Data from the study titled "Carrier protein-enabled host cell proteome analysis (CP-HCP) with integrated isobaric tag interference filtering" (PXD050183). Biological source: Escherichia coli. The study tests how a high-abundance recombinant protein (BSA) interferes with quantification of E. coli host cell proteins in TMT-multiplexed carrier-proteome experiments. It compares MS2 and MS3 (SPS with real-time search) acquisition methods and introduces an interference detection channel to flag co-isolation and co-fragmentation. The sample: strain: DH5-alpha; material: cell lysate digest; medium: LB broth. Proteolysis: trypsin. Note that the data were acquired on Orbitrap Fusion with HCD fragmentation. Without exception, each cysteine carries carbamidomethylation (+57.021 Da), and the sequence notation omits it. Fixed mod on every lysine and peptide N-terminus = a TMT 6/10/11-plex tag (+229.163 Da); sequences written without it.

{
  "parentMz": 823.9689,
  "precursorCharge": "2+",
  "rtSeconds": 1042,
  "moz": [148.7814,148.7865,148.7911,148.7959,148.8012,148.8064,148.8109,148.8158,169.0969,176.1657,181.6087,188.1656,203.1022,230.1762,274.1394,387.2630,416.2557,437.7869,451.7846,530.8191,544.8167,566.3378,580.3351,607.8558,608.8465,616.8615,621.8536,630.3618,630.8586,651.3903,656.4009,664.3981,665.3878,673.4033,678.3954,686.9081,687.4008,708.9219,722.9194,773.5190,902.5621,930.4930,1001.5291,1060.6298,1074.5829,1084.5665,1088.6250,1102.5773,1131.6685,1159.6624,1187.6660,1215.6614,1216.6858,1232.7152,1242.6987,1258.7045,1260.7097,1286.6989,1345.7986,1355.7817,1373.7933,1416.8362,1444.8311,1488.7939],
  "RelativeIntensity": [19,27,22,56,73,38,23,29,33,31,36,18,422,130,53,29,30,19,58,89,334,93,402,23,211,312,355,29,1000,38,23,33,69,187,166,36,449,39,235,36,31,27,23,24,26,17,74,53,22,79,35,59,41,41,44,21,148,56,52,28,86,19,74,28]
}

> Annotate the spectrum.
169.10: AP internal | 203.10: y2 | 274.14: y3 | 416.26: b1 | 544.82: b5^2 | 580.34: b6^2 | 621.85: b7-H2O^2 | 630.86: b7^2 | 678.40: b8-H2O^2 | 687.40: b8^2 | 722.92: b9^2 | 773.52: b2 | 902.56: b3 | 1060.63: a5 | 1088.63: b5 | 1131.67: a6 | 1159.66: b6 | 1232.72: a7 | 1242.70: b7-H2O | 1260.71: b7 | 1345.80: a8 | 1355.78: b8-H2O | 1373.79: b8 | 1416.84: a9 | 1444.83: b9

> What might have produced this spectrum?
WKEGEATLAPS [very strong]

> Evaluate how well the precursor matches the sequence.
The deviation from the calculated m/z of 823.9613 is +9.2 ppm.

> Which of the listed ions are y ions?
y2 and y3.